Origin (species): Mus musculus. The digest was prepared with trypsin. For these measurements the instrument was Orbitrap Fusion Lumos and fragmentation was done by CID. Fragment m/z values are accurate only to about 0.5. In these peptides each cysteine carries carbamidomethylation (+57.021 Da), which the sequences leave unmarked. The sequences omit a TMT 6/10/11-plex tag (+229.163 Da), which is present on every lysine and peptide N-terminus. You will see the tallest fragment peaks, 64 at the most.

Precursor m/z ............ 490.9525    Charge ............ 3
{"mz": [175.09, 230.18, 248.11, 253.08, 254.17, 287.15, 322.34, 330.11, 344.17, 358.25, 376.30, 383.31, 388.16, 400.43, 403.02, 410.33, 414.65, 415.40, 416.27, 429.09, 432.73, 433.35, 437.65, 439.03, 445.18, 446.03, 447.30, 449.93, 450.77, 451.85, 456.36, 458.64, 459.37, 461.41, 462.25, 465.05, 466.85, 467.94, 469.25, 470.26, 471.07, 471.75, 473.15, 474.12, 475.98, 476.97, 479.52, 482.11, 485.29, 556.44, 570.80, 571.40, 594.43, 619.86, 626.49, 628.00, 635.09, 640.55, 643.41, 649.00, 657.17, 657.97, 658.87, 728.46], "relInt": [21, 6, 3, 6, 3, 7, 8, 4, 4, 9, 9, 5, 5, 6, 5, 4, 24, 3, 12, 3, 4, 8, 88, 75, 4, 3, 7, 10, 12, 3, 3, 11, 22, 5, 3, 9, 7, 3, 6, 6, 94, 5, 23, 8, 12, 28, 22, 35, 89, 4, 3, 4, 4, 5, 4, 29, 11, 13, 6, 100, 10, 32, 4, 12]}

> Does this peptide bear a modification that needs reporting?
None.

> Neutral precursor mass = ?
The expression (m/z − 1.00728) × 3 evaluates to 1469.836 Da.

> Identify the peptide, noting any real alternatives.
RQEAIAQNRR (high)

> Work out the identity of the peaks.
649.00 is b9^2+; 485.29 is parent-H2O^3+; 414.65 is y7^2+ or b5^2+; 479.52 is y8^2+; 175.09 is y1; 449.93 is b6^2+; 322.34 is b3^2+; 643.41 is b3; 445.18 is y3

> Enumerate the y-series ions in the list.
y1, y3 and y8.

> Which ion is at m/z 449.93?
Assignment for m/z 449.93: b6^2+, i.e. the first 6 residues (RQEAIA), charge 2+.